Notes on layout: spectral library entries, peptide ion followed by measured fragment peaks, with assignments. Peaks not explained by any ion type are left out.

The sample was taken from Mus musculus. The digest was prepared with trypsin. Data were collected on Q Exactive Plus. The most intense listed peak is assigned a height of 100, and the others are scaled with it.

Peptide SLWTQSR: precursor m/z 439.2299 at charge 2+
86.097	48	imm. L/I
101.071	5	imm. Q
158.092	2	y(1)-NH3
159.091	52	imm. W
173.128	100	a(2)
175.119	6	y(1)
201.123	15	b(2)
230.114	1	int(TQ)
262.151	6	y(2)
330.167	1	y(5)-H2O++
330.658	19	y(5)-NH3++
373.181	2	y(3)-NH3
390.208	13	y(3)
473.246	1	y(4)-H2O
474.233	2	y(4)-NH3
491.256	41	y(4)
659.328	5	y(5)-H2O
660.310	2	y(5)-NH3
677.336	58	y(5)
Certainty: high